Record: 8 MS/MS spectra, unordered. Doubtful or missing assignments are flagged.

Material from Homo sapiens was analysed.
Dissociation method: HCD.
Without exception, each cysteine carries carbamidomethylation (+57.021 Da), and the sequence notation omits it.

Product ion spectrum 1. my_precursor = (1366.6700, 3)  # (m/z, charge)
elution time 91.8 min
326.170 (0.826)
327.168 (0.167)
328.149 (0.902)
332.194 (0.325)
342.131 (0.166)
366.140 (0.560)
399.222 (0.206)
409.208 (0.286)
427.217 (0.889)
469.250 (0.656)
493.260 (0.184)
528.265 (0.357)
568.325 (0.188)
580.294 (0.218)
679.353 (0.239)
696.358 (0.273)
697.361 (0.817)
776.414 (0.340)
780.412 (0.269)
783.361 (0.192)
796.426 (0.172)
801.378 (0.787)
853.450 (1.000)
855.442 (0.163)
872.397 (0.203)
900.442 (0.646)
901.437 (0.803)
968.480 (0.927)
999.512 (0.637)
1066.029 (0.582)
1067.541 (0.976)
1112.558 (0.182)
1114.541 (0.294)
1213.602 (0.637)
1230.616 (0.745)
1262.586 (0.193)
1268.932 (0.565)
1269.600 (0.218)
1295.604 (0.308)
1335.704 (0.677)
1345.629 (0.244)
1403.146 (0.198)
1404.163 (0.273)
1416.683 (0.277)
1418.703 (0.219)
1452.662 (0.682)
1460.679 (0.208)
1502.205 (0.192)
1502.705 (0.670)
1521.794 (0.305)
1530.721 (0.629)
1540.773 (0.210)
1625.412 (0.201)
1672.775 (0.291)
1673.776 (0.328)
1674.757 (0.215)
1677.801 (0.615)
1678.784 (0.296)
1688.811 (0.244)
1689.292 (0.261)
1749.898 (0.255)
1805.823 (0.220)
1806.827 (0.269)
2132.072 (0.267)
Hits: {"(carb)-SRTPEVTCVVVDVSHEDPEVQFKWYVDGVEVHNAK": "probable, 90%"}
Annotated peaks:
* 326.170 = int PEV
* 328.149 = int TPE
* 332.194 = y3
* 342.131 = int EDP
* 427.217 = int TPEV
* 469.250 = y4
* 568.325 = y5
* 679.353 = y6-H2O
* 697.361 = y6
* 796.426 = y7
* 853.450 = y8
* 901.437 = y15-H2O 2+
* 968.480 = y9
* 1067.541 = y10
* 1213.602 = y11-NH3
* 1230.616 = y11
* 1416.683 = y12
* 1806.827 = b31-NH3 2+

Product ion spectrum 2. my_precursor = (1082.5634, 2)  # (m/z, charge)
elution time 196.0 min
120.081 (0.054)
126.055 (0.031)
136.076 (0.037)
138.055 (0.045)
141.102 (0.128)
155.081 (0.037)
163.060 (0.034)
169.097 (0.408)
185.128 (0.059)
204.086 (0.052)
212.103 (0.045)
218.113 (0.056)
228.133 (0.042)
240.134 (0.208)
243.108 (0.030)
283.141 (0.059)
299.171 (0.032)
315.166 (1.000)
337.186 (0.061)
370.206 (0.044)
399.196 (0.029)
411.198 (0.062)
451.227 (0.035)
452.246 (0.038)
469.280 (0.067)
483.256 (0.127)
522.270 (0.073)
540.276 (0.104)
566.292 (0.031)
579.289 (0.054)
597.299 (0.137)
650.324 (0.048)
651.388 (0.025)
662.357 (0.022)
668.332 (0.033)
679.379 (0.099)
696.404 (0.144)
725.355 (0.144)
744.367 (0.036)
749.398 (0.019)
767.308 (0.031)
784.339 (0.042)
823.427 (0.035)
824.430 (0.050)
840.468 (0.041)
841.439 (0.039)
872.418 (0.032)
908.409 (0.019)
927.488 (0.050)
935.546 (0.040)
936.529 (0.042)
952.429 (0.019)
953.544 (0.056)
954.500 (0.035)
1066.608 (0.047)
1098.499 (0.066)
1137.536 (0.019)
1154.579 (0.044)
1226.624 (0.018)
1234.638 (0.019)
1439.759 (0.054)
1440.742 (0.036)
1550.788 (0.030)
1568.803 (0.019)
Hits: {"ALANVNIGSLICNVGAGGPAPAAG": "confident, 99%"}
Annotated peaks:
* 141.102 = int PA-CO
* 155.081 = int GP
* 169.097 = int PA
* 185.128 = b2
* 212.103 = int GGP
* 218.113 = y3
* 228.133 = int NI
* 240.134 = int APA
* 243.108 = int GAGG
* 283.141 = int AGGP
* 299.171 = int LAN
* 315.166 = y4
* 337.186 = int PAPA
* 370.206 = b4
* 399.196 = int ANVN
* 452.246 = b5-NH3
* 469.280 = b5
* 483.256 = y6
* 540.276 = y7
* 566.292 = b6-NH3
* 597.299 = y8
* 668.332 = y9
* 679.379 = b7-NH3
* 696.404 = b7
* 725.355 = y10
* 823.427 = b9-NH3
* 824.430 = y11
* 840.468 = b9
* 953.544 = b10
* 1098.499 = y13
* 1439.759 = b14
* 1550.788 = b16-NH3

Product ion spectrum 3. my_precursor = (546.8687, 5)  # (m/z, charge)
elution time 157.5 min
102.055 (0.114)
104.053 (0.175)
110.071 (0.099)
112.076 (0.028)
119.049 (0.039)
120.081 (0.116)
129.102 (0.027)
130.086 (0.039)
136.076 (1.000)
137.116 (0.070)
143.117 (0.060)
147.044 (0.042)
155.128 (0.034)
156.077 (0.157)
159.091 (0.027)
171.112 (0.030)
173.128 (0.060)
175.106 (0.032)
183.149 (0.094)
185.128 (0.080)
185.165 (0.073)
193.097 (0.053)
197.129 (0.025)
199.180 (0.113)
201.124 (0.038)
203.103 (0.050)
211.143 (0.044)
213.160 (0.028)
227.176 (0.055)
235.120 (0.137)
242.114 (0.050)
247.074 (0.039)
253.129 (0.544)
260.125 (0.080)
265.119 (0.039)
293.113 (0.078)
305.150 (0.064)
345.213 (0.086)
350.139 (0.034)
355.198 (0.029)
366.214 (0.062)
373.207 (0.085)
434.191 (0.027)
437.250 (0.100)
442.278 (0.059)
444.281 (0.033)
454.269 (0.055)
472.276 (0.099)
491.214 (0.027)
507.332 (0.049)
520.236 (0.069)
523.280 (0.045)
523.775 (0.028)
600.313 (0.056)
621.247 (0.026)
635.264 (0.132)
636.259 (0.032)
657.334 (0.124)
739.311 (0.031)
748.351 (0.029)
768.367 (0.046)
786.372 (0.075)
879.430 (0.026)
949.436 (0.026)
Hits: {"TTGIVMDSGDGVTHTVPIYEGYALPH": "probable, 90%"}
Annotated peaks:
* 102.055 = E immonium
* 104.053 = M immonium
* 110.071 = H immonium
* 136.076 = Y immonium
* 143.117 = int GI-CO
* 156.077 = y1
* 171.112 = int GI
* 173.128 = int VT-CO
* 175.106 = a2
* 183.149 = int PI-CO
* 185.128 = int AL
* 185.165 = int IV-CO
* 197.129 = int VP
* 201.124 = int VT
* 203.103 = b2
* 211.143 = int PI
* 213.160 = int IV
* 235.120 = y2-H2O
* 242.114 = b3-H2O
* 247.074 = int MD
* 253.129 = y2
* 260.125 = b3
* 265.119 = int YE-CO
* 293.113 = int YE
* 345.213 = a4
* 355.198 = b4-H2O
* 366.214 = y3
* 373.207 = b4
* 437.250 = y4
* 444.281 = a5
* 454.269 = b5-H2O
* 472.276 = b5
* 600.313 = y5
* 657.334 = y6
* 768.367 = y7-H2O
* 786.372 = y7
* 949.436 = y8

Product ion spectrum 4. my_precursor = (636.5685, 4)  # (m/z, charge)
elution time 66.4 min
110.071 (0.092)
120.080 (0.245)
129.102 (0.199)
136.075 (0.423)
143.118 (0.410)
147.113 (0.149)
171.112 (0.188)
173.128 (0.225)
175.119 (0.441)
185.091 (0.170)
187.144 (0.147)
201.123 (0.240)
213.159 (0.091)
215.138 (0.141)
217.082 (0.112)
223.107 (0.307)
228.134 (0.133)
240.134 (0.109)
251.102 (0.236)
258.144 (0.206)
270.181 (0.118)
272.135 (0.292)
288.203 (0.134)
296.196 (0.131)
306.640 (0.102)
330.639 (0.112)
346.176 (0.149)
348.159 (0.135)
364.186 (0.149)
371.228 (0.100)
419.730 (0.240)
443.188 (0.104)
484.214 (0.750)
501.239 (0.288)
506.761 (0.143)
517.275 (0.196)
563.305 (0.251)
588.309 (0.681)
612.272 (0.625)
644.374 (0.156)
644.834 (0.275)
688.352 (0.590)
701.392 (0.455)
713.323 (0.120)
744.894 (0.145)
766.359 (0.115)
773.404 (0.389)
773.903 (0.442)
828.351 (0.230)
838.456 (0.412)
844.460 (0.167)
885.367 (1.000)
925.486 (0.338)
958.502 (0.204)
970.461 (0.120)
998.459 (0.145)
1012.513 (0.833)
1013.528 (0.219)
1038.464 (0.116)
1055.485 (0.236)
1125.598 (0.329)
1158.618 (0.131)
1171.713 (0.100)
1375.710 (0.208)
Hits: {"RDPDQTDGLGLSYLSSHIANVER": "confident, 99%"}
Annotated peaks:
* 110.071 = H immonium
* 136.075 = Y immonium
* 143.118 = int GL-CO
* 171.112 = int GL
* 173.128 = int LS-CO
* 175.119 = y1
* 201.123 = int LS
* 217.082 = int TD
* 223.107 = int SY-CO
* 228.134 = int GLG
* 240.134 = int GLS-H2O
* 251.102 = int SY
* 258.144 = int GLS
* 272.135 = b2
* 306.640 = b5 2+
* 346.176 = int LSY-H2O
* 348.159 = b6-H2O 2+
* 364.186 = int LSY
* 371.228 = int LGLS
* 419.730 = y7 2+
* 443.188 = b8 2+
* 484.214 = b4
* 506.761 = y9 2+
* 517.275 = y4
* 563.305 = y10 2+
* 588.309 = y5
* 612.272 = b5
* 644.834 = y11 2+
* 688.352 = y12 2+
* 701.392 = y6
* 713.323 = b6
* 744.894 = y13 2+
* 773.404 = y14 2+
* 773.903 = y14 2+ iso1
* 828.351 = b7
* 838.456 = y7
* 885.367 = b8
* 925.486 = y8
* 970.461 = a9
* 998.459 = b9
* 1012.513 = y9
* 1055.485 = b10
* 1125.598 = y10
* 1375.710 = y12

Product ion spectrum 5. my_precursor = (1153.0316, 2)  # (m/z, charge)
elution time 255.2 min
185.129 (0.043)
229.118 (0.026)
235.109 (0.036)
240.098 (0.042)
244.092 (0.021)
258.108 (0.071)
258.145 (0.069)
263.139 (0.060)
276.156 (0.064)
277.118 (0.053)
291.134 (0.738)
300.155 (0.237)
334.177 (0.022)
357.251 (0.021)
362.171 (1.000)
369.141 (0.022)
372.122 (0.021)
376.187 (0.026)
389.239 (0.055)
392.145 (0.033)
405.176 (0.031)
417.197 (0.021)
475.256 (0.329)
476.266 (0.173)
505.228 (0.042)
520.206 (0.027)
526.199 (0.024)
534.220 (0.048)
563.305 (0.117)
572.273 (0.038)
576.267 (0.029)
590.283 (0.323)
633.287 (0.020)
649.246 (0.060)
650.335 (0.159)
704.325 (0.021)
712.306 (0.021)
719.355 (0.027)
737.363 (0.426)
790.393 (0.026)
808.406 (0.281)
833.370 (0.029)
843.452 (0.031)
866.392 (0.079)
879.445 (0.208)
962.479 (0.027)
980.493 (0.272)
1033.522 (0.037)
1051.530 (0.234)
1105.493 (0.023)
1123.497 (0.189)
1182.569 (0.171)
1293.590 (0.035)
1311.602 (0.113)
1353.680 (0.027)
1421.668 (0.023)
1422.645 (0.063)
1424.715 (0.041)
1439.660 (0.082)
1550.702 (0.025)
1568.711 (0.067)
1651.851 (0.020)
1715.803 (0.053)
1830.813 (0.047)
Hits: {"(ac)-YVALDFENEMATAASSSSLEK": "confident, 98%"}
Annotated peaks:
* 185.129 = int AL
* 229.118 = int LD
* 244.092 = int EN
* 258.145 = y2-H2O
* 276.156 = y2
* 277.118 = int FE
* 300.155 = int ALD
* 376.187 = b3
* 389.239 = y3
* 392.145 = int DFE
* 417.197 = int SSLE
* 476.266 = y4
* 505.228 = int LDFE
* 520.206 = int FENE
* 563.305 = y5
* 650.335 = y6
* 704.325 = y14-H2O 2+
* 719.355 = y7-H2O
* 737.363 = y7
* 790.393 = y8-H2O
* 808.406 = y8
* 879.445 = y9
* 962.479 = y10-H2O
* 980.493 = y10
* 1033.522 = y11-H2O
* 1051.530 = y11
* 1105.493 = b9-H2O
* 1123.497 = b9
* 1182.569 = y12
* 1293.590 = y13-H2O
* 1311.602 = y13
* 1550.702 = b14-H2O
* 1568.711 = b14

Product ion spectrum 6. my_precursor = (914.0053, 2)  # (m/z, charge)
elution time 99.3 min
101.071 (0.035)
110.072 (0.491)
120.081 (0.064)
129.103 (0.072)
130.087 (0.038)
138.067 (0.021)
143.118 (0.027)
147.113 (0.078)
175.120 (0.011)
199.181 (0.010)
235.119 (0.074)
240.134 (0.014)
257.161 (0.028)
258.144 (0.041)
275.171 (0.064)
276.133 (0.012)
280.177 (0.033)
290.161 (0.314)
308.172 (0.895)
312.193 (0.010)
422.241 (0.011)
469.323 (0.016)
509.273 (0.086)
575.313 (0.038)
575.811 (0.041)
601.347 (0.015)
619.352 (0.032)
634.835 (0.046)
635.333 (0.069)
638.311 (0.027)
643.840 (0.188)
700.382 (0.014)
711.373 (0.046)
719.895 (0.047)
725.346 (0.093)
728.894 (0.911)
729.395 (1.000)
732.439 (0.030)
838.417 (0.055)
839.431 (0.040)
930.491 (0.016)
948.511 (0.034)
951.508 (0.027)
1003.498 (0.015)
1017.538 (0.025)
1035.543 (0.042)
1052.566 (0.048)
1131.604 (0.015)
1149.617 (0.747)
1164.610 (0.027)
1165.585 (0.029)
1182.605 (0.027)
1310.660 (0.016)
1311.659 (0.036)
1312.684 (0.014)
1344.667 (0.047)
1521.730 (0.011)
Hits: {"LQ(deam)KGIHPTIISESFQK": "probable, 95%"}
Annotated peaks:
* 101.071 = Q immonium
* 110.072 = H immonium
* 120.081 = F immonium
* 129.103 = y1-H2O
* 130.087 = y1-NH3
* 147.113 = y1
* 235.119 = int HP
* 257.161 = y2-H2O
* 258.144 = y2-NH3
* 275.171 = y2
* 276.133 = int FQ
* 308.172 = int GIH
* 312.193 = int PTI
* 422.241 = y3
* 509.273 = y4
* 575.313 = y10 2+
* 575.811 = y10 2+ iso1
* 634.835 = y11-H2O 2+
* 635.333 = y11-NH3 2+
* 638.311 = y5
* 643.840 = y11 2+
* 700.382 = y12 2+
* 719.895 = y13-H2O 2+
* 725.346 = y6
* 728.894 = y13 2+
* 729.395 = y13 2+ iso1
* 951.508 = y8
* 1035.543 = y9-NH3
* 1052.566 = y9
* 1131.604 = y10-H2O
* 1149.617 = y10

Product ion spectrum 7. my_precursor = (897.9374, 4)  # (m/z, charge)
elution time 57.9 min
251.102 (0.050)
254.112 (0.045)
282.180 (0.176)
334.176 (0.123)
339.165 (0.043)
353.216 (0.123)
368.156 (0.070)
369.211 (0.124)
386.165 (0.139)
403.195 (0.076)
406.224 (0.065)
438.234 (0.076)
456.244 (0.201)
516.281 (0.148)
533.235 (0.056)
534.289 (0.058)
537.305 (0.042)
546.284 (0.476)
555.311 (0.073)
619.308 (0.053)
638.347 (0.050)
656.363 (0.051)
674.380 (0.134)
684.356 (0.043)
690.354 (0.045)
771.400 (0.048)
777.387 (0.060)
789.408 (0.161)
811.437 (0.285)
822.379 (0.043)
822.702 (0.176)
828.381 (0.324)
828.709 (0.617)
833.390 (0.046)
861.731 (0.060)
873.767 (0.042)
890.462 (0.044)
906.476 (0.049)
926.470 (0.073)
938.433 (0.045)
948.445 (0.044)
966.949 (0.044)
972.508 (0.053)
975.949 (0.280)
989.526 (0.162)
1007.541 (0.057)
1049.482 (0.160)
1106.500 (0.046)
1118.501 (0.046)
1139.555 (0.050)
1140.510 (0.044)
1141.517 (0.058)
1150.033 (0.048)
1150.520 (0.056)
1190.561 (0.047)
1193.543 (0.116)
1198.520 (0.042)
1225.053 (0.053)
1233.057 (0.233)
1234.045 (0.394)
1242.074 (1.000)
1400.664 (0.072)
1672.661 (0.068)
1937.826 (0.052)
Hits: {"GLYSLSSVVTVPSSNFGTQTYTCNVDHKPSNTK": "probable, 90%"}
Annotated peaks:
* 251.102 = int YS
* 334.176 = b3
* 386.165 = int PSSN
* 403.195 = b4-H2O
* 406.224 = y7 2+
* 516.281 = b5-H2O
* 533.235 = int PSSNF
* 534.289 = b5
* 546.284 = y5
* 656.363 = y6-H2O
* 674.380 = y6
* 690.354 = b7-H2O
* 789.408 = b8-H2O
* 811.437 = y7
* 828.381 = y22 3+
* 828.709 = y22 3+ iso1
* 906.476 = b9
* 926.470 = y8
* 938.433 = y16-H2O 2+
* 966.949 = y17-H2O 2+
* 975.949 = y17 2+
* 989.526 = b10-H2O
* 1007.541 = b10
* 1049.482 = y18 2+
* 1106.500 = y19 2+
* 1141.517 = y20-NH3 2+
* 1150.033 = y20 2+
* 1193.543 = y21 2+
* 1233.057 = y22-H2O 2+
* 1242.074 = y22 2+
* 1400.664 = y12

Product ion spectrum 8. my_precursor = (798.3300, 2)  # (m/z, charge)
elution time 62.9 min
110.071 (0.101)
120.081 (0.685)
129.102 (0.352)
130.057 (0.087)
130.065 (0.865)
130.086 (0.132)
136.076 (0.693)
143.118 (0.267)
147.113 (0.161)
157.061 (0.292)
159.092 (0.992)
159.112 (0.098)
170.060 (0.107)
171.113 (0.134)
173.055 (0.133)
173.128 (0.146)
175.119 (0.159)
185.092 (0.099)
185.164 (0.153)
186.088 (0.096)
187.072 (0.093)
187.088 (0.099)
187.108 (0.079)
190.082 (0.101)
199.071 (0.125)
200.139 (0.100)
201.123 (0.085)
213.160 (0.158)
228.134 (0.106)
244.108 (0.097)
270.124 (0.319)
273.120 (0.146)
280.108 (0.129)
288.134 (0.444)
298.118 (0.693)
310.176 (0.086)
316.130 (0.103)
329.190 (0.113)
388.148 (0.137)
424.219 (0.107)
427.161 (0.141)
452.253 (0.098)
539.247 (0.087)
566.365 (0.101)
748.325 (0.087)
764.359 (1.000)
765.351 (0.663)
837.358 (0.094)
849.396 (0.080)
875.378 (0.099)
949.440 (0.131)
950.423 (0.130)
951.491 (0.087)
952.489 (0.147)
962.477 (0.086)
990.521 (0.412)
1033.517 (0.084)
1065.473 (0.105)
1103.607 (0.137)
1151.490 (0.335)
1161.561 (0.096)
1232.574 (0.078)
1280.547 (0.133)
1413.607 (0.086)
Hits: {"EWESNGQPEN(deam)NYK": "possible, 50%", "EWESN(deam)GQPENNYK": "unlikely, 35%", "something unlisted": "unlikely, 15%"}
The site of the modification is ambiguous.
Annotated peaks for the leading candidate:
* 129.102 = y1-H2O
* 130.086 = y1-NH3
* 136.076 = Y immonium
* 147.113 = y1
* 159.092 = W immonium
* 288.134 = a2
* 298.118 = b2-H2O
* 310.176 = y2
* 316.130 = b2
* 388.148 = int ESNG
* 424.219 = y3
* 427.161 = b3-H2O
* 539.247 = y4
* 748.325 = y6-NH3
* 765.351 = y6
* 875.378 = y7-H2O
* 950.423 = y8
* 1151.490 = y10
* 1280.547 = y11